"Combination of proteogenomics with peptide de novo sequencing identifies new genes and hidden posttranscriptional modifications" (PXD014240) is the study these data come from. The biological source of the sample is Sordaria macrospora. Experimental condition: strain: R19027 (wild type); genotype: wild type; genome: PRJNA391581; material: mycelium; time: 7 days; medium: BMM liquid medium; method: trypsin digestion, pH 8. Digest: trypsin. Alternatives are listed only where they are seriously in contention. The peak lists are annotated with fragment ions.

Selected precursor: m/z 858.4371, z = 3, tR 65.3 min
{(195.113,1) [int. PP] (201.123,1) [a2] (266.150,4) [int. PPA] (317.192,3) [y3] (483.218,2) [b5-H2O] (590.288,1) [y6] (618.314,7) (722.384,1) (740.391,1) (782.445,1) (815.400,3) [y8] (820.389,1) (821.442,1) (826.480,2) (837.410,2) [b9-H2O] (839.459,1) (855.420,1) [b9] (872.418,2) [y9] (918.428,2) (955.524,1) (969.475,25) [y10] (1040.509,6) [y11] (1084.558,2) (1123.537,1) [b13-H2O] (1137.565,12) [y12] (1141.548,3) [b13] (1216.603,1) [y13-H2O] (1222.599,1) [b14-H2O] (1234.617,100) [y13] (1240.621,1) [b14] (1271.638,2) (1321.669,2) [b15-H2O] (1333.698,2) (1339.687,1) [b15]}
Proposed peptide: DLNSAGPSIGTAGVVPPAPGPQASDAAR - 0.90
Mods: none | Calculated mass: 2572.2881 Da | Matched intensity: 88% | Cleavages seen: 11 of 27 | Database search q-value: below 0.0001 | Protein: Ysc84 actin-binding domain-containing protein (SMACR_08560, A0A8S9A4L9) | Observed mass: 2572.289 Da | Specificity: one end was not made by the enzyme | Order not shown by the fragments: D1-I9, G10-G13, P21-Q22, A23-D25, A26-R28